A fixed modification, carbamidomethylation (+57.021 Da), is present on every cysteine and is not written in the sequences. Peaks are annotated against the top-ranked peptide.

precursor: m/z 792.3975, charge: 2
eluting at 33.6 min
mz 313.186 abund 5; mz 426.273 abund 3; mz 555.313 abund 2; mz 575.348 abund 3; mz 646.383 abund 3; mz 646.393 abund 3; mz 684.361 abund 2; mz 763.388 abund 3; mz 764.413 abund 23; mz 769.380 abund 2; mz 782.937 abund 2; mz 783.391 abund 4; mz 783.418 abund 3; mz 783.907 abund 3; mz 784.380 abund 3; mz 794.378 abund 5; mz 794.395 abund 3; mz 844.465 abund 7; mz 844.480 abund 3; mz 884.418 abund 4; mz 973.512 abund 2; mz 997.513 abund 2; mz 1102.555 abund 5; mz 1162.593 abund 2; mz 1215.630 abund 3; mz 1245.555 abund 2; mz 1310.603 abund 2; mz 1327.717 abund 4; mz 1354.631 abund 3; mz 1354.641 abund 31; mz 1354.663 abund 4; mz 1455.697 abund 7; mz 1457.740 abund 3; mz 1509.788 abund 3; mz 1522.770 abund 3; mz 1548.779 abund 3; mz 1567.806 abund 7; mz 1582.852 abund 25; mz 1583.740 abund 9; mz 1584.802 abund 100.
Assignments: y7 884.418, y8 +L 997.513, y11 +PME 1354.641, y12 +T 1455.697, b7-H2O 769.380, parent-H2O++ 783.391
Call: KTPMELSYMQVEK
Reliability: high, 90%
Mods: none; Theoretical neutral mass: 1582.7735 Da; Intensity explained: 16%; Bonds covered: 4 of 12; Precursor neutral mass: 1582.780 Da

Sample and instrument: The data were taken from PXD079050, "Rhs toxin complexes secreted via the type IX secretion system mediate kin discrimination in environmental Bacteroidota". Organism: Chryseobacterium nematophagum. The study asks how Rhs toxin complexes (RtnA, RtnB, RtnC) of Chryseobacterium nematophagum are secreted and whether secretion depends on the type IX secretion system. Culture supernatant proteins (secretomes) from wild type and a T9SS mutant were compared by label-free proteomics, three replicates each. Enzyme: trypsin. Tandem mass spectra were obtained on timsTOF HT.